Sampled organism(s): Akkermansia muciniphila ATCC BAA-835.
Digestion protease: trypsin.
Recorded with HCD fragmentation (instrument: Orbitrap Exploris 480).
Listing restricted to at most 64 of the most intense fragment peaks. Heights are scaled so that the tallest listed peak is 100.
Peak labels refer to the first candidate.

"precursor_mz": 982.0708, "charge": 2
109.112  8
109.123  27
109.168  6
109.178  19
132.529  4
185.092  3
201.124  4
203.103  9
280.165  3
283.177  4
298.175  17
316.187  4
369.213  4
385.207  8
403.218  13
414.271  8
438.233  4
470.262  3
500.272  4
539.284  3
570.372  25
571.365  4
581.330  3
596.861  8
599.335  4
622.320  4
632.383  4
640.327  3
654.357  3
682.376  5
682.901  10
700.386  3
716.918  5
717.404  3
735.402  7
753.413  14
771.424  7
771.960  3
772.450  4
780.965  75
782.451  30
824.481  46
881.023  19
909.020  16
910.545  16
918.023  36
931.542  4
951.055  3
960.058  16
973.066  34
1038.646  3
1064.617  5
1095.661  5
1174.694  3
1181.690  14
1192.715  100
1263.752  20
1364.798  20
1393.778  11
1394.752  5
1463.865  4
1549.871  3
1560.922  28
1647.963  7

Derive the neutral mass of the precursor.
M = (m/z − 1.00728) × 2 = 1962.127 Da.

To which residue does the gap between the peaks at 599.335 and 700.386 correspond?
A residue mass of 101.048, that of threonine (T), matches the observed gap of 101.051.

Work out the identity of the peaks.
y4	414.271
y5 +R	570.372
y7 +PD	782.451
y8 +K	910.545
y9 +K	1038.646
y10 +G	1095.661
y11 +P	1192.715
y11 2+	596.861
y12 +A	1263.752
y12 2+	632.383
y13 +T	1364.798
y13 2+	682.901
y14 +V	1463.865
y15 +P	1560.922
y15 2+	780.965
y16 +S	1647.963
y16 2+	824.481
y17 2+ +I	881.023
y18 2+ +T	931.542
b2 +TT	203.103
b3 +I	316.187
b4 +S	403.218
b5 +P	500.272
b6 +V	599.335
b7 +T	700.386
b8 +A	771.424
b12	1181.690
b14 +PD	1393.778
b15 +R	1549.871
b18 2+ +PAV	909.020
y15-H2O 2+	771.960
y15-NH3 2+	772.450
b2-H2O	185.092
b3-H2O	298.175
b4-H2O	385.207
b6-H2O	581.330
b7-H2O	682.376
b8-H2O	753.413
precursor-H2O 2+	973.066
int. IS	201.124
int. PGK	283.177
int. PVTA	369.213

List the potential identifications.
{"TTISPVTAPGKKPDRPAVK": "confident, 99%"}

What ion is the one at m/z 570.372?
m/z 570.372 = y5; the last 5 residues (RPAVK), charge 1+.

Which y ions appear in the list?
y4, y5, y7, y8, y9, y10, y11, y12, y13, y14, y15, y16, y17 and y18.